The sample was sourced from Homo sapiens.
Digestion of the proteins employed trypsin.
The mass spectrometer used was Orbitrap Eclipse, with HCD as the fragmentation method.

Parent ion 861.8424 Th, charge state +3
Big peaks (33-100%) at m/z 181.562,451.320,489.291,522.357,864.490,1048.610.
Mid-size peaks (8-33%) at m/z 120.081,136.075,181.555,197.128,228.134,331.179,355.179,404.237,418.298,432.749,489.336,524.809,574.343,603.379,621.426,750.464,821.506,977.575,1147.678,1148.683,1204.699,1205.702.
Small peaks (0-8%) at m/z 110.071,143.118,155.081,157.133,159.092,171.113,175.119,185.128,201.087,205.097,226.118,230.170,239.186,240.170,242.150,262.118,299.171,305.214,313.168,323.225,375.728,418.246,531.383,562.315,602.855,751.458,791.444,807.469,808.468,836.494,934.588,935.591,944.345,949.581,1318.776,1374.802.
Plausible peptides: {"[+304.2071]-LANFGGLAVGLGFGALAEVAK[+304.2071]": "99%"}
Precursor error: -1.1 ppm | Matched intensity: 58% | Cleavages seen: 16 of 20 | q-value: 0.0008 | Protein match: Atypical kinase COQ8A, mitochondrial (COQ8A, Q8NI60) | Residues: 214-234 | Precursor neutral mass: 2582.505 Da | Residues the ladder does not order: F4-G5, L11-G12, F13-A15
Peak annotations: 120.08 [imm. F], 143.12 [internal GL-CO], 157.13 [internal LA-CO], 171.11 [internal GL], 185.13 [internal LA], 201.09 [internal AE], 205.10 [internal FG], 228.13 [internal GGL], 242.15 [internal GLA], 262.12 [internal NF], 299.17 [internal GGLA], 305.21 [tag ion], 418.30 [b1+], 451.32 [y1+], 489.34 [b2+], 522.36 [y2+], 603.38 [b3+], 621.43 [y3+], 750.46 [y4+], 807.47 [b5+], 808.47 [b5+ isotope], 821.51 [y5+], 836.49 [a6+], 864.49 [b6+], 934.59 [y6+], 935.59 [y6+ isotope], 949.58 [a7+], 977.58 [b7+], 1048.61 [b8+], 1147.68 [b9+], 1148.68 [b9+ isotope], 1204.70 [b10+], 1205.70 [b10+ isotope], 1374.80 [b12+]